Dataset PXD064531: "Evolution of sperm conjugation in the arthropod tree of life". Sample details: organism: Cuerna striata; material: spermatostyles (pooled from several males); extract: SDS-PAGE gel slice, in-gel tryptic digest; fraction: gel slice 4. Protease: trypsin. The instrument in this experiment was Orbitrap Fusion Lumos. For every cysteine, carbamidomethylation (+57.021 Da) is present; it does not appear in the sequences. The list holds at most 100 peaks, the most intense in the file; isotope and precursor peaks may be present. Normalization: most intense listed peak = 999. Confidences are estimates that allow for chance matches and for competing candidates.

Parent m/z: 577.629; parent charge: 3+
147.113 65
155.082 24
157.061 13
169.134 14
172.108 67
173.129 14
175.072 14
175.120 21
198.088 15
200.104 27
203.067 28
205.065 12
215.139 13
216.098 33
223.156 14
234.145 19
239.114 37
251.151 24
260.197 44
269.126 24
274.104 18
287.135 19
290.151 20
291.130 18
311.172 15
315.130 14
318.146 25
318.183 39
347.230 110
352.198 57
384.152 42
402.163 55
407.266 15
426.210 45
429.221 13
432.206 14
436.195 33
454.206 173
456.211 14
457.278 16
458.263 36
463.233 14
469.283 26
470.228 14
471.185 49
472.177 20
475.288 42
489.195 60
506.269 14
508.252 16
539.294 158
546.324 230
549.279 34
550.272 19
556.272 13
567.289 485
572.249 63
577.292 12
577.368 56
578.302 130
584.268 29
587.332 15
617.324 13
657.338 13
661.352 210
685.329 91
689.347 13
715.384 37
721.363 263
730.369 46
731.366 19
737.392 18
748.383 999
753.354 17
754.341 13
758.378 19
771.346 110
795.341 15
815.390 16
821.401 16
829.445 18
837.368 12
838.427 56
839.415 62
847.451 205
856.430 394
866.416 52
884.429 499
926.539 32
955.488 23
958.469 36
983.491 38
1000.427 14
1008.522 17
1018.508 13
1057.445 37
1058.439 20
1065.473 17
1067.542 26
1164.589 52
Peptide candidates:
* SQTHLPGYVSDAQSIK, confident
Intensity explained: 75% | Cleavages seen: 13 of 15 | From protein: Peroxiredoxin-5 (g.29071, A0A1B6H2K0) | Observed mass: 1729.865 Da | Residues whose order the peaks leave open: S1-Q2, T3-H4
Fragment ions:
748.383	y7
884.429	b8
567.289	b5
856.430	a8
721.363	b7
546.324	y5
661.352	y6
847.451	y8
454.206	b4
539.294	a5
347.230	y3
172.108	internal-AQ-CO
147.113	y1
352.198	internal-THL
402.163	internal-SDAQ
866.416	b8-H2O
1164.589	y11
730.369	y7-H2O
426.210	a4
260.197	y2
475.288	y4
983.491	b9
239.114	internal-TH
458.263	y4-NH3
549.279	b5-H2O
216.098	b2
436.195	b4-H2O
203.067	internal-SD
200.104	internal-AQ
1067.542	y10
318.146	internal-PGY
155.082	internal-PG
251.151	internal-HL
269.126	internal-AQS-H2O
287.135	internal-AQS
731.366	y7-H2O iso1
274.104	internal-SDA
829.445	y8-H2O
457.278	y4-H2O
198.088	b2-H2O
175.072	internal-SD-CO
315.130	internal-DAQ
223.156	internal-HL-CO